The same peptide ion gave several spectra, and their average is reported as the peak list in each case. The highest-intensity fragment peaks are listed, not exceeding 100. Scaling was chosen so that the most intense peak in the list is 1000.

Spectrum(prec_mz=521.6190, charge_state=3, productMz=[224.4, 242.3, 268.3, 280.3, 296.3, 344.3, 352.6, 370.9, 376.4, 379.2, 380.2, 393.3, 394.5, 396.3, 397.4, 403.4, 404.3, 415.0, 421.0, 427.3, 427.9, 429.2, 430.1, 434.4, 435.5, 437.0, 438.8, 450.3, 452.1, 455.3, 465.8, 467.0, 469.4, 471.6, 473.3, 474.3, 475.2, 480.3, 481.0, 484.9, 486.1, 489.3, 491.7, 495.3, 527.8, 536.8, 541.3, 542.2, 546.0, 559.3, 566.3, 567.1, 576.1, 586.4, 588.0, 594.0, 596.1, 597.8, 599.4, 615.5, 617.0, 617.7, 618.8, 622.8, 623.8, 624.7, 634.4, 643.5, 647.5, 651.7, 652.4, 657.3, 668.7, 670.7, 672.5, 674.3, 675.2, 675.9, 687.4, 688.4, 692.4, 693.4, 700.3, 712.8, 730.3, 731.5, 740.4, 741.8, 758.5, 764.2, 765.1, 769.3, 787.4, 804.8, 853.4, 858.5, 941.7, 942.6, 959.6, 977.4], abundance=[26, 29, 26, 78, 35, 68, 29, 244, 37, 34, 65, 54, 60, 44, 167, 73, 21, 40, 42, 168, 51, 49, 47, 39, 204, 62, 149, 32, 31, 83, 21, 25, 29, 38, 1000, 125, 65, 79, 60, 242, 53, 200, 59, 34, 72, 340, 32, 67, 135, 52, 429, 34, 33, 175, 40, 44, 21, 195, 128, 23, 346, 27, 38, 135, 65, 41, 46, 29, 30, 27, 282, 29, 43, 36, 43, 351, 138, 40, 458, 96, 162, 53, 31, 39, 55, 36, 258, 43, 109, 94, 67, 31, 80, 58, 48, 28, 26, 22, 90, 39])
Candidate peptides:
- QIATYDLATLPGTAK - firm
PTMs: none | Theoretical neutral mass: 1561.8352 Da | Bonds covered: 6 of 14 | Order not shown by the fragments: Q1-D6, P11-G12, T13-K15
Ions assigned:
473.3,y5
586.4,y6
687.4,y7
758.5,y8
692.4,b6
438.8,b8++
489.3,b9++
546.0,b10++
622.8,b12++
455.3,y5-H2O
370.9,y8-H2O++
427.3,y9-H2O++
484.9,y10-H2O++
566.3,y11-H2O++
617.0,y12-H2O++
652.4,y13-H2O++
396.3,b4-H2O
559.3,b5-H2O
674.3,b6-H2O
536.8,b10-H2O++
474.3,y5 isotope
675.2,b6-H2O isotope
688.4,y7 isotope
693.4,b6 isotope

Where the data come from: Species: Schizosaccharomyces pombe. Fragmentation: CID. Fragment tolerance: 0.5 m/z.